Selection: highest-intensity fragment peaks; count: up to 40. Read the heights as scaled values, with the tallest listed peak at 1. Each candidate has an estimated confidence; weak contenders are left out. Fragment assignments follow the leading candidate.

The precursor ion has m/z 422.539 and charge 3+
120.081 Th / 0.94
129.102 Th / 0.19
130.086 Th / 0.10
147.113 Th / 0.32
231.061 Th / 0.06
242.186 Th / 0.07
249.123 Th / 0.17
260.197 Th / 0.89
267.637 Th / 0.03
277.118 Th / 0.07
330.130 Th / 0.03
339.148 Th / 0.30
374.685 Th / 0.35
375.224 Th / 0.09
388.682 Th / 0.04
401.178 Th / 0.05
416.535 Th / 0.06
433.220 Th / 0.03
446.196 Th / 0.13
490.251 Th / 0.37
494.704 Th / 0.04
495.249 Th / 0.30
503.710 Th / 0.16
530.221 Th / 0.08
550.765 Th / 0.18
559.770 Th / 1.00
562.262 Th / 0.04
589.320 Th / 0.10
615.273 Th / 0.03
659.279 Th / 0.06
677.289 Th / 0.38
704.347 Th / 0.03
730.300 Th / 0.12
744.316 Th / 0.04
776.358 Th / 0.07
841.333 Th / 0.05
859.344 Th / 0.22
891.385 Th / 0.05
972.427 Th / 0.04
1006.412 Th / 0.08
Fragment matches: y1+ (147.113) | y2+ (260.197) | y3+ (375.224) | y4+ (490.251) | y5+ (589.320) | y6+ (704.347) | y8++ (495.249) | y9++ (559.770) | b2+ (277.118) | b3+ (433.220) | b4+ (562.262) | b5+ (677.289) | b5++ (339.148) | b6+ (776.358) | b6++ (388.682) | b7+ (891.385) | b7++ (446.196) | b8+ (1006.412) | b8++ (503.710) | y1-H2O+ (129.102) | y1-NH3+ (130.086) | y2-H2O+ (242.186) | y9-H2O++ (550.765) | b5-H2O+ (659.279) | b8-H2O++ (494.704) | a2+ (249.123) | precursor-H2O+++ (416.535) | internal DD (231.061) | internal DVD (330.130) | internal RED (401.178) | internal ERED (530.221) | imm F (120.081)
Proposed sequence: FEREDVDDIK
Estimated confidence: 99%
Explained intensity: 88%; Cleavages seen: 9 of 9

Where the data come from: Sample conditions: run type: standard. The data were collected using HCD fragmentation. The peptides are synthetic standards.